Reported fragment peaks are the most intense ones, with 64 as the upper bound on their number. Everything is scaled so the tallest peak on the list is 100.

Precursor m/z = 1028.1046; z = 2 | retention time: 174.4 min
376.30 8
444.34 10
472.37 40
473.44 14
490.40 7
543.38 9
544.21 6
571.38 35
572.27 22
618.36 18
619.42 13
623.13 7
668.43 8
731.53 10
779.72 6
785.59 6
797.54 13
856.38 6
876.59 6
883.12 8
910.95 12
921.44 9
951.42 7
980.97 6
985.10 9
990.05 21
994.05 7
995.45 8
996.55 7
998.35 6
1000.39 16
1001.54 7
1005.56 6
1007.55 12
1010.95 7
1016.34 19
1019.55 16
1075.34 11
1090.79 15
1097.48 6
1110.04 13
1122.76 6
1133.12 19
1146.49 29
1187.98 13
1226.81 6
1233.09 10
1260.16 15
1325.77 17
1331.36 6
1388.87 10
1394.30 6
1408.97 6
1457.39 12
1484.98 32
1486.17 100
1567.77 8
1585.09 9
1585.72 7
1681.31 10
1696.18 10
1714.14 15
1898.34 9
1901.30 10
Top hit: [TMT6plex]-IEVPEIGEEVIEIK[TMT6plex], probability 99%
PTMs: a TMT 6/10/11-plex tag on the N-terminus and a TMT 6/10/11-plex tag on K14
Molecular formula: C88[13C]8H161N17[15N]2O29
Monoisotopic mass: 2054.1917 Da
Intensity explained: 24%
Bonds covered: 7 of 13
Order taken from the database: I1-E2, I6-V10, E12-I13
Interpreted peaks:
- y1, 376.30
- a2, 444.34
- b2, 472.37
- b2 isotope, 473.44
- a3, 543.38
- b3, 571.38
- y3, 618.36
- b4, 668.43
- y4, 731.53
- b5-H2O, 779.72
- b5, 797.54
- y11, 1484.98

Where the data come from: The protease used was trypsin. Acquired on Orbitrap Fusion Lumos with CID. Fragments were measured at unit resolution, so match them within 0.5 m/z.